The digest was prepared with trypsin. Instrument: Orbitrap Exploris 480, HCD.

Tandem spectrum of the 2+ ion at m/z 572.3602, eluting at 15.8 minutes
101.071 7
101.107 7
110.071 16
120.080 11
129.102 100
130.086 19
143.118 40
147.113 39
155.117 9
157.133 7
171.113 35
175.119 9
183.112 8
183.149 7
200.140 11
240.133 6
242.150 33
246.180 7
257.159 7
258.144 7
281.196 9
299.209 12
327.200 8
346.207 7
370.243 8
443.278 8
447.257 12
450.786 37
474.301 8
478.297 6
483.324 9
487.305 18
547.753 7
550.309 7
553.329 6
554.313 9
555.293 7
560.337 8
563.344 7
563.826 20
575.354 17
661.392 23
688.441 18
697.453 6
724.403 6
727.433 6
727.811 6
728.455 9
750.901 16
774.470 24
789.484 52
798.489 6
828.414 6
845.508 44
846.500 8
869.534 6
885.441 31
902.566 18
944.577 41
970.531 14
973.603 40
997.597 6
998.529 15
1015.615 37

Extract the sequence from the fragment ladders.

The precursor at m/z 572.3602, charge 2+, has a neutral mass of 1142.706 Da.

For the y series, read from the C-terminus and start from water plus a proton (19.018):
y1 147.113: +128.095 = K
y3 346.207: +199.094 = a gap that could be A + Q
y4 447.257: +101.050 = T
y5 560.337: +113.080 = L/I
y6 661.392: +101.055 = T
y7 774.470: +113.078 = L/I
y8 845.508: +71.038 = A
y9 944.577: +99.069 = V
y10 1015.615: +71.038 = A
Last y -> MH+ (whole peptide): 128.10 = K

b fragments, read from the N-terminus, starting with one proton (1.007):
b2 200.140: +199.133 = a gap that could be A + K
b3 299.209: +99.069 = V
b4 370.243: +71.034 = A
b5 483.324: +113.081 = L/I
b7 697.453: +214.129 = a gap that could be L/I + T
b9 869.534: +172.081 = a gap that could be A + T
b10 997.597: +128.063 = Q
How far from the last b ion to MH+ minus water? 128.11 = K

Across the two ladders, b 869.534 to the complement of y 346.207: 71.02 = A

KAVALTLTAQK, calculated mass 1142.702 Da, is the peptide that was matched. Caveat: nothing in these steps tells L from I.

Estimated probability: 99%
Identified fragments: y(1)-H2O at 129.102 | y(8) at 845.508 | y(9) at 944.577 | y(1) at 147.113 | y(10) at 1015.615 | int(AVA) at 242.150 | y(7) at 774.470 | y(6) at 661.392 | y(1)-NH3 at 130.086 | b(3) at 299.209 | y(4) at 447.257 | b(2) at 200.140 | b(5) at 483.324 | b(3)-H2O at 281.196 | y(5) at 560.337 | b(4) at 370.243 | b(2)-NH3 at 183.112 | y(3) at 346.207 | y(2)-H2O at 257.159 | imm(Q) at 101.071 | parent-H2O^2 at 563.344 | a(1) at 101.107 | y(2)-NH3 at 258.144 | b(9) at 869.534 | b(7) at 697.453 | b(10) at 997.597